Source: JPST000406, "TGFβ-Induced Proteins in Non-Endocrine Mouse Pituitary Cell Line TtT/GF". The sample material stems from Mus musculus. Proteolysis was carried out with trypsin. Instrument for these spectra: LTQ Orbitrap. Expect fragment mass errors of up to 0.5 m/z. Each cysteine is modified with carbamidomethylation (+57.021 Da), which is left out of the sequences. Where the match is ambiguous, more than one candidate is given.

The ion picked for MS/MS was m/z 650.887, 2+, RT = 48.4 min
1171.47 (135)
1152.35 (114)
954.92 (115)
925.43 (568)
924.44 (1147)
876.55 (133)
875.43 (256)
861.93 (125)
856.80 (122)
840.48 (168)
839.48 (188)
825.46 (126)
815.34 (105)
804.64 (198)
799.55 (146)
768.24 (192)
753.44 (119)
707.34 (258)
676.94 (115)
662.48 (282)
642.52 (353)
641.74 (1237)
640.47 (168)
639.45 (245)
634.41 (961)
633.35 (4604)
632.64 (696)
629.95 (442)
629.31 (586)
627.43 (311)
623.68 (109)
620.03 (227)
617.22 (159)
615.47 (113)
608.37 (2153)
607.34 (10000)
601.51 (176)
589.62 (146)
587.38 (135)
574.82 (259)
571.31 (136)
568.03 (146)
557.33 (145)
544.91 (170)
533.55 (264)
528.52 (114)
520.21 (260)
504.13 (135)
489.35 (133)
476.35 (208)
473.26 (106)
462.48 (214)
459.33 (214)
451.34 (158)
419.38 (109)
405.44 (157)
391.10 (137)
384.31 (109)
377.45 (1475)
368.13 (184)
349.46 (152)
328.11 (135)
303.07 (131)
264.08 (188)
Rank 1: ILAQAAAEGVPVR[Label:13C(6)] (0.55)
Matched peaks:
- y3, 377.45
- y4-NH3, 459.33
- y4, 476.35
- y5, 533.55
- b7, 639.45
- precursor-H2O++, 641.74
- y6, 662.48
- y9, 875.43
- y9 M+1, 876.55
- b10, 924.44
- b10 M+1, 925.43